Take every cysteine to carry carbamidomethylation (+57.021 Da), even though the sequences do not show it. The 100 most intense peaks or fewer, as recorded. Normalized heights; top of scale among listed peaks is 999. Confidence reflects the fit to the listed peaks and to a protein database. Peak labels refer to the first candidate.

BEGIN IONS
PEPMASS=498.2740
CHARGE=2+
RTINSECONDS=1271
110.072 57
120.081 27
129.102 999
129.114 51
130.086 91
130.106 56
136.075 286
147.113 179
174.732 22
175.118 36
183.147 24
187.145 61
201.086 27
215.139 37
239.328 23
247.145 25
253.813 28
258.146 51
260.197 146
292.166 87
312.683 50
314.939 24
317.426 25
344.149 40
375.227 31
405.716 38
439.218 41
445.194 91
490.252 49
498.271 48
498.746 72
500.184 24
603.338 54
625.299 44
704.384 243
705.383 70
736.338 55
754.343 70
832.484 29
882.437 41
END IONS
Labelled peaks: {"147.113": "y1 +K", "260.197": "y2 +L", "375.227": "y3 +D", "490.252": "y4 +D", "603.338": "y5 +I", "704.384": "y6 +T", "832.484": "y7 +K", "292.166": "b2 +YK", "129.102": "y1-H2O", "130.086": "y1-NH3", "344.149": "int. IDD", "445.194": "int. TIDD", "136.075": "immonium Y", "130.106": "y1-H2O M+1", "705.383": "y6 M+1"}
Likeliest peptide: YKTIDDLK
P(correct): 99%
Mods: none
Molecular formula: C45H74N10O15
Calculated monoisotopic mass: 994.5335 Da
Explained intensity: 71%
Bonds covered: 7 of 7
Observed mass: 994.533 Da

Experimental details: Organism(s): Homo sapiens. Conditions of this sample: material: urine; method: Orbitrap Exploris 480, FAIMS 3 compensation voltages, 180 min gradient. Protease used: trypsin. Fragmentation was done with HCD.